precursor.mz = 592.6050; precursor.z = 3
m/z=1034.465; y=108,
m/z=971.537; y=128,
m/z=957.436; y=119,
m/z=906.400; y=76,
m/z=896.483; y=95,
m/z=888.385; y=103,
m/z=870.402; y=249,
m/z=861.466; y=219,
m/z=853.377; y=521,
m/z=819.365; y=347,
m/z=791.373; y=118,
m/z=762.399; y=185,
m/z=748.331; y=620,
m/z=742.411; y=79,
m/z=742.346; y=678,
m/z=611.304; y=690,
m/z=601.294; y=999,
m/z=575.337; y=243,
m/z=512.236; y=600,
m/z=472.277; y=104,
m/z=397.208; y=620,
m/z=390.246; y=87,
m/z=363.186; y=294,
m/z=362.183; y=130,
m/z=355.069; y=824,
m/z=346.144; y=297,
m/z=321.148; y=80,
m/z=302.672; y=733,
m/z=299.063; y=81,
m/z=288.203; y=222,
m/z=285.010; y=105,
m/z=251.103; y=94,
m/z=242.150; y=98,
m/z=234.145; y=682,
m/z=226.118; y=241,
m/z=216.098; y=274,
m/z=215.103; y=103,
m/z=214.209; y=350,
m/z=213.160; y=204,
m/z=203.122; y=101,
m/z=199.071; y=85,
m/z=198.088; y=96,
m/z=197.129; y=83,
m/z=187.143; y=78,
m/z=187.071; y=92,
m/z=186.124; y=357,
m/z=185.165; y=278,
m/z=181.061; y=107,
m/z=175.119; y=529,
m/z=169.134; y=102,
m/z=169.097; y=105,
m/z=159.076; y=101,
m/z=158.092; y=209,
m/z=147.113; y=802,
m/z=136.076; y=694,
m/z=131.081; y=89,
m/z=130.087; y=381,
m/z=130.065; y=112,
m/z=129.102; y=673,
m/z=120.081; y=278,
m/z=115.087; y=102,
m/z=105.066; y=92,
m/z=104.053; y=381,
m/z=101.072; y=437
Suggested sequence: IRDTDM(ox)ASEMVNYSK (firm, 99%)
Molecular formula: C72H118N20O28S2 | Error: +3.7 ppm | Cleavages seen: 7 of 14 | Order not fixed by the main ion series: I1-D5, E9-N12
Fragment matches: 601.29 b5; 147.11 y1; 136.08 immonium Y; 234.15 y2; 129.10 y1-H2O; 748.33 b6; 397.21 y3; 853.38 y7-NH3; 130.09 y1-NH3; 104.05 immonium M; 819.37 b7; 870.40 y7; 362.18 y6-H2O++; 957.44 y8; 791.37 a7; 888.39 b8-H2O; 906.40 b8

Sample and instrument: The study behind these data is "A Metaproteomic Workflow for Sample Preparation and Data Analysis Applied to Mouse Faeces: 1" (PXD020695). The digestion used trypsin. The measurements used Q Exactive HF as the mass spectrometer and HCD for fragmentation.